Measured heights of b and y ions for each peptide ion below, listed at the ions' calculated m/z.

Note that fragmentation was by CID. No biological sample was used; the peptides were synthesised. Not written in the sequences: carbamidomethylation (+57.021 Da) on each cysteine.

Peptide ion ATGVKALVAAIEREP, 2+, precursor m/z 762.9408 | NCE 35
• moz:230.114, intensity:1, annotation:b3
• moz:245.113, intensity:1, annotation:y2
• moz:321.203, intensity:1, annotation:b7^2+
• moz:329.182, intensity:4, annotation:b4
• moz:393.211, intensity:1, annotation:y7^2+
• moz:401.214, intensity:8, annotation:y3
• moz:406.255, intensity:1, annotation:b9^2+
• moz:457.277, intensity:3, annotation:b5
• moz:498.316, intensity:1, annotation:b11^2+
• moz:499.287, intensity:1, annotation:y9^2+
• moz:528.314, intensity:8, annotation:b6
• moz:530.257, intensity:9, annotation:y4
• moz:534.806, intensity:1, annotation:y10^2+
• moz:598.854, intensity:10, annotation:y11^2+
• moz:640.888, intensity:14, annotation:b13^2+
• moz:641.398, intensity:18, annotation:b7
• moz:643.341, intensity:12, annotation:y5
• moz:648.388, intensity:5, annotation:y12^2+
• moz:676.898, intensity:5, annotation:y13^2+
• moz:705.409, intensity:100, annotation:b14^2+
• moz:714.378, intensity:28, annotation:y6
• moz:727.422, intensity:3, annotation:y14^2+
• moz:740.466, intensity:19, annotation:b8
• moz:785.415, intensity:37, annotation:y7
• moz:811.504, intensity:9, annotation:b9
• moz:882.541, intensity:10, annotation:b10
• moz:884.484, intensity:32, annotation:y8
• moz:995.625, intensity:8, annotation:b11
• moz:997.568, intensity:26, annotation:y9
• moz:1068.605, intensity:36, annotation:y10
• moz:1124.667, intensity:5, annotation:b12
• moz:1196.700, intensity:11, annotation:y11
• moz:1280.769, intensity:3, annotation:b13
• moz:1295.768, intensity:1, annotation:y12
• moz:1352.790, intensity:1, annotation:y13
• moz:1409.811, intensity:2, annotation:b14

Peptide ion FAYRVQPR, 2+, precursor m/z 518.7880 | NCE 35
• moz:175.119, intensity:11, annotation:y1
• moz:219.113, intensity:13, annotation:b2
• moz:250.153, intensity:1, annotation:y4^2+
• moz:272.172, intensity:25, annotation:y2
• moz:328.204, intensity:6, annotation:y5^2+
• moz:382.176, intensity:8, annotation:b3
• moz:383.206, intensity:6, annotation:b6^2+
• moz:400.230, intensity:25, annotation:y3
• moz:409.735, intensity:22, annotation:y6^2+
• moz:431.732, intensity:4, annotation:b7^2+
• moz:445.254, intensity:13, annotation:y7^2+
• moz:499.299, intensity:71, annotation:y4
• moz:538.277, intensity:20, annotation:b4
• moz:637.346, intensity:16, annotation:b5
• moz:655.400, intensity:4, annotation:y5
• moz:765.404, intensity:100, annotation:b6
• moz:818.463, intensity:2, annotation:y6
• moz:862.457, intensity:13, annotation:b7
• moz:889.500, intensity:7, annotation:y7

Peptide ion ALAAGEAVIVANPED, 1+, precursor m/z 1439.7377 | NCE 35
• moz:474.183, intensity:1, annotation:y4
• moz:513.267, intensity:2, annotation:b6
• moz:545.220, intensity:1, annotation:y5
• moz:584.304, intensity:6, annotation:b7
• moz:644.289, intensity:1, annotation:y6
• moz:683.372, intensity:31, annotation:b8
• moz:757.373, intensity:10, annotation:y7
• moz:796.456, intensity:46, annotation:b9
• moz:856.441, intensity:2, annotation:y8
• moz:895.525, intensity:72, annotation:b10
• moz:927.478, intensity:2, annotation:y9
• moz:966.562, intensity:56, annotation:b11
• moz:1056.521, intensity:1, annotation:y10
• moz:1080.605, intensity:100, annotation:b12
• moz:1113.542, intensity:4, annotation:y11
• moz:1177.658, intensity:5, annotation:b13
• moz:1184.579, intensity:2, annotation:y12
• moz:1255.616, intensity:3, annotation:y13
• moz:1306.700, intensity:10, annotation:b14
• moz:1368.701, intensity:1, annotation:y14

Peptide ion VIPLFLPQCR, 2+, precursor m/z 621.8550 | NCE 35
• moz:213.160, intensity:1, annotation:b2
• moz:310.213, intensity:1, annotation:b3
• moz:335.150, intensity:1, annotation:y2
• moz:337.176, intensity:1, annotation:y5^2+
• moz:410.710, intensity:1, annotation:y6^2+
• moz:423.297, intensity:1, annotation:b4
• moz:463.208, intensity:1, annotation:y3
• moz:467.252, intensity:1, annotation:y7^2+
• moz:515.779, intensity:100, annotation:y8^2+
• moz:560.261, intensity:8, annotation:y4
• moz:570.365, intensity:3, annotation:b5
• moz:572.321, intensity:1, annotation:y9^2+
• moz:673.345, intensity:4, annotation:y5
• moz:683.449, intensity:7, annotation:b6
• moz:780.502, intensity:1, annotation:b7
• moz:820.413, intensity:3, annotation:y6
• moz:908.560, intensity:1, annotation:b8
• moz:933.497, intensity:1, annotation:y7
• moz:1030.550, intensity:4, annotation:y8
• moz:1068.591, intensity:1, annotation:b9
• moz:1143.634, intensity:1, annotation:y9

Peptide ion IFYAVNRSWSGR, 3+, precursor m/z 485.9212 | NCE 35
• moz:175.119, intensity:1, annotation:y1
• moz:232.140, intensity:1, annotation:y2
• moz:253.130, intensity:1, annotation:y4^2+
• moz:261.160, intensity:11, annotation:b2
• moz:296.646, intensity:1, annotation:y5^2+
• moz:319.172, intensity:1, annotation:y3
• moz:374.696, intensity:1, annotation:y6^2+
• moz:424.223, intensity:3, annotation:b3
• moz:431.718, intensity:3, annotation:y7^2+
• moz:432.740, intensity:2, annotation:b7^2+
• moz:476.256, intensity:2, annotation:b8^2+
• moz:481.252, intensity:2, annotation:y8^2+
• moz:495.260, intensity:1, annotation:b4
• moz:505.252, intensity:1, annotation:y4
• moz:516.770, intensity:12, annotation:y9^2+
• moz:569.296, intensity:1, annotation:b9^2+
• moz:592.284, intensity:1, annotation:y5
• moz:594.329, intensity:1, annotation:b5
• moz:598.302, intensity:100, annotation:y10^2+
• moz:612.812, intensity:1, annotation:b10^2+
• moz:641.322, intensity:1, annotation:b11^2+
• moz:671.836, intensity:6, annotation:y11^2+
• moz:708.372, intensity:1, annotation:b6
• moz:862.428, intensity:1, annotation:y7
• moz:864.473, intensity:1, annotation:b7
• moz:951.505, intensity:1, annotation:b8

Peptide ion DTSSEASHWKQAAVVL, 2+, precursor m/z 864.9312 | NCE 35
• moz:304.114, intensity:1, annotation:b3
• moz:330.239, intensity:1, annotation:y3
• moz:391.146, intensity:1, annotation:b4
• moz:401.276, intensity:1, annotation:y4
• moz:408.162, intensity:1, annotation:b8^2+
• moz:472.313, intensity:1, annotation:y5
• moz:501.202, intensity:1, annotation:b9^2+
• moz:520.189, intensity:1, annotation:b5
• moz:526.306, intensity:1, annotation:y9^2+
• moz:565.249, intensity:1, annotation:b10^2+
• moz:591.226, intensity:3, annotation:b6
• moz:600.372, intensity:1, annotation:y6
• moz:605.341, intensity:2, annotation:y11^2+
• moz:629.278, intensity:2, annotation:b11^2+
• moz:664.797, intensity:5, annotation:b12^2+
• moz:700.315, intensity:17, annotation:b13^2+
• moz:713.378, intensity:1, annotation:y13^2+
• moz:728.466, intensity:7, annotation:y7
• moz:749.850, intensity:65, annotation:b14^2+
• moz:799.384, intensity:100, annotation:b15^2+
• moz:807.418, intensity:14, annotation:y15^2+
• moz:815.317, intensity:10, annotation:b8
• moz:914.546, intensity:4, annotation:y8
• moz:1001.396, intensity:15, annotation:b9
• moz:1051.605, intensity:2, annotation:y9
• moz:1129.491, intensity:8, annotation:b10
• moz:1138.637, intensity:3, annotation:y10
• moz:1209.674, intensity:2, annotation:y11
• moz:1257.549, intensity:3, annotation:b11
• moz:1328.587, intensity:7, annotation:b12
• moz:1338.716, intensity:1, annotation:y12
• moz:1399.624, intensity:4, annotation:b13
• moz:1425.749, intensity:1, annotation:y13
• moz:1498.692, intensity:1, annotation:b14
• moz:1512.781, intensity:1, annotation:y14

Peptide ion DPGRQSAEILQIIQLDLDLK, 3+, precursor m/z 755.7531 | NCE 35
• moz:260.197, intensity:5, annotation:y2
• moz:270.108, intensity:1, annotation:b3
• moz:321.154, intensity:1, annotation:b6^2+
• moz:375.224, intensity:17, annotation:y3
• moz:421.194, intensity:1, annotation:b8^2+
• moz:426.210, intensity:1, annotation:b4
• moz:477.736, intensity:10, annotation:b9^2+
• moz:479.284, intensity:3, annotation:y8^2+
• moz:488.308, intensity:12, annotation:y4
• moz:534.278, intensity:21, annotation:b10^2+
• moz:535.826, intensity:10, annotation:y9^2+
• moz:554.268, intensity:2, annotation:b5
• moz:598.307, intensity:50, annotation:b11^2+
• moz:599.856, intensity:11, annotation:y10^2+
• moz:603.335, intensity:35, annotation:y5
• moz:641.300, intensity:5, annotation:b6
• moz:654.849, intensity:100, annotation:b12^2+
• moz:656.398, intensity:23, annotation:y11^2+
• moz:711.391, intensity:33, annotation:b13^2+
• moz:712.337, intensity:18, annotation:b7
• moz:712.940, intensity:6, annotation:y12^2+
• moz:716.419, intensity:28, annotation:y6
• moz:775.420, intensity:25, annotation:b14^2+
• moz:777.461, intensity:3, annotation:y13^2+
• moz:812.980, intensity:2, annotation:y14^2+
• moz:831.962, intensity:42, annotation:b15^2+
• moz:841.380, intensity:5, annotation:b8
• moz:844.477, intensity:30, annotation:y7
• moz:856.496, intensity:6, annotation:y15^2+
• moz:889.476, intensity:28, annotation:b16^2+
• moz:920.525, intensity:18, annotation:y16^2+
• moz:946.018, intensity:44, annotation:b17^2+
• moz:954.464, intensity:66, annotation:b9
• moz:957.562, intensity:44, annotation:y8
• moz:998.576, intensity:1, annotation:y17^2+
• moz:1003.531, intensity:32, annotation:b18^2+
• moz:1027.086, intensity:12, annotation:y18^2+
• moz:1060.073, intensity:40, annotation:b19^2+
• moz:1067.548, intensity:9, annotation:b10
• moz:1070.646, intensity:12, annotation:y9
• moz:1075.613, intensity:1, annotation:y19^2+
• moz:1195.607, intensity:6, annotation:b11
• moz:1198.704, intensity:10, annotation:y10
• moz:1308.691, intensity:2, annotation:b12
• moz:1311.788, intensity:2, annotation:y11
• moz:1421.775, intensity:1, annotation:b13

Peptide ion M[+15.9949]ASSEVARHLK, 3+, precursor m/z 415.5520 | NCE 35
• moz:147.113, intensity:1, annotation:y1
• moz:199.132, intensity:1, annotation:y3^2+
• moz:219.080, intensity:12, annotation:b2
• moz:260.197, intensity:1, annotation:y2
• moz:306.112, intensity:1, annotation:b3
• moz:312.701, intensity:2, annotation:y5^2+
• moz:362.235, intensity:10, annotation:y6^2+
• moz:393.144, intensity:1, annotation:b4
• moz:397.256, intensity:5, annotation:y3
• moz:424.700, intensity:1, annotation:b8^2+
• moz:426.756, intensity:2, annotation:y7^2+
• moz:470.272, intensity:17, annotation:y8^2+
• moz:493.230, intensity:4, annotation:b9^2+
• moz:513.788, intensity:100, annotation:y9^2+
• moz:522.186, intensity:1, annotation:b5
• moz:549.307, intensity:43, annotation:y10^2+
• moz:549.772, intensity:43, annotation:b10^2+
• moz:553.357, intensity:1, annotation:y4
• moz:624.394, intensity:1, annotation:y5
• moz:692.292, intensity:1, annotation:b7
• moz:723.462, intensity:1, annotation:y6
• moz:848.393, intensity:1, annotation:b8
• moz:852.505, intensity:1, annotation:y7
• moz:985.452, intensity:1, annotation:b9

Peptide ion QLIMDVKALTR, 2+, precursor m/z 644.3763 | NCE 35
• moz:242.150, intensity:15, annotation:b2
• moz:276.167, intensity:14, annotation:y2
• moz:294.695, intensity:2, annotation:y5^2+
• moz:344.229, intensity:18, annotation:y6^2+
• moz:355.234, intensity:33, annotation:b3
• moz:389.251, intensity:23, annotation:y3
• moz:401.743, intensity:19, annotation:y7^2+
• moz:414.736, intensity:2, annotation:b7^2+
• moz:450.255, intensity:2, annotation:b8^2+
• moz:460.288, intensity:60, annotation:y4
• moz:467.263, intensity:29, annotation:y8^2+
• moz:486.274, intensity:5, annotation:b4
• moz:506.797, intensity:6, annotation:b9^2+
• moz:523.805, intensity:84, annotation:y9^2+
• moz:557.320, intensity:6, annotation:b10^2+
• moz:580.347, intensity:20, annotation:y10^2+
• moz:588.383, intensity:73, annotation:y5
• moz:601.301, intensity:90, annotation:b5
• moz:687.451, intensity:90, annotation:y6
• moz:700.370, intensity:10, annotation:b6
• moz:802.478, intensity:68, annotation:y7
• moz:828.465, intensity:4, annotation:b7
• moz:899.502, intensity:6, annotation:b8
• moz:933.519, intensity:100, annotation:y8
• moz:1012.586, intensity:8, annotation:b9
• moz:1046.603, intensity:74, annotation:y9
• moz:1113.634, intensity:11, annotation:b10
• moz:1159.687, intensity:3, annotation:y10

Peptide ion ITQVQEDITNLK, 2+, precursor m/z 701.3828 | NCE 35
• moz:215.139, intensity:3, annotation:b2
• moz:260.197, intensity:7, annotation:y2
• moz:343.198, intensity:16, annotation:b3
• moz:352.203, intensity:1, annotation:y6^2+
• moz:374.240, intensity:17, annotation:y3
• moz:416.724, intensity:1, annotation:y7^2+
• moz:442.266, intensity:24, annotation:b4
• moz:475.287, intensity:47, annotation:y4
• moz:480.753, intensity:2, annotation:y8^2+
• moz:530.288, intensity:1, annotation:y9^2+
• moz:570.325, intensity:14, annotation:b5
• moz:588.372, intensity:17, annotation:y5
• moz:594.317, intensity:57, annotation:y10^2+
• moz:644.841, intensity:32, annotation:y11^2+
• moz:699.367, intensity:1, annotation:b6
• moz:703.398, intensity:1, annotation:y6
• moz:814.394, intensity:14, annotation:b7
• moz:832.441, intensity:65, annotation:y7
• moz:927.478, intensity:19, annotation:b8
• moz:960.500, intensity:100, annotation:y8
• moz:1028.526, intensity:8, annotation:b9
• moz:1059.568, intensity:60, annotation:y9
• moz:1142.569, intensity:6, annotation:b10
• moz:1187.627, intensity:17, annotation:y10
• moz:1255.653, intensity:11, annotation:b11
• moz:1288.674, intensity:1, annotation:y11

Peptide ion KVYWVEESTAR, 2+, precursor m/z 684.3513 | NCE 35
• moz:228.171, intensity:4, annotation:b2
• moz:246.156, intensity:1, annotation:y2
• moz:282.143, intensity:1, annotation:y5^2+
• moz:347.204, intensity:3, annotation:y3
• moz:391.234, intensity:7, annotation:b3
• moz:396.198, intensity:1, annotation:y7^2+
• moz:403.216, intensity:1, annotation:b6^2+
• moz:434.236, intensity:17, annotation:y4
• moz:489.238, intensity:1, annotation:y8^2+
• moz:511.253, intensity:1, annotation:b8^2+
• moz:563.278, intensity:21, annotation:y5
• moz:570.770, intensity:3, annotation:y9^2+
• moz:577.313, intensity:12, annotation:b4
• moz:597.295, intensity:1, annotation:b10^2+
• moz:620.304, intensity:2, annotation:y10^2+
• moz:676.382, intensity:15, annotation:b5
• moz:692.321, intensity:45, annotation:y6
• moz:791.389, intensity:68, annotation:y7
• moz:805.424, intensity:7, annotation:b6
• moz:934.467, intensity:7, annotation:b7
• moz:977.469, intensity:59, annotation:y8
• moz:1021.499, intensity:2, annotation:b8
• moz:1122.547, intensity:2, annotation:b9
• moz:1140.532, intensity:100, annotation:y9
• moz:1193.584, intensity:2, annotation:b10
• moz:1239.600, intensity:35, annotation:y10

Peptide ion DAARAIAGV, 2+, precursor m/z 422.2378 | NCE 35
• moz:175.108, intensity:48, annotation:y2
• moz:187.071, intensity:11, annotation:b2
• moz:207.608, intensity:1, annotation:b4^2+
• moz:243.127, intensity:1, annotation:b5^2+
• moz:246.145, intensity:52, annotation:y3
• moz:258.108, intensity:4, annotation:b3
• moz:293.687, intensity:1, annotation:y6^2+
• moz:299.669, intensity:1, annotation:b6^2+
• moz:329.206, intensity:1, annotation:y7^2+
• moz:335.188, intensity:4, annotation:b7^2+
• moz:359.229, intensity:4, annotation:y4
• moz:363.698, intensity:26, annotation:b8^2+
• moz:414.210, intensity:4, annotation:b4
• moz:430.266, intensity:3, annotation:y5
• moz:485.247, intensity:6, annotation:b5
• moz:586.367, intensity:9, annotation:y6
• moz:598.331, intensity:99, annotation:b6
• moz:657.404, intensity:29, annotation:y7
• moz:669.368, intensity:100, annotation:b7
• moz:726.389, intensity:32, annotation:b8
• moz:728.441, intensity:1, annotation:y8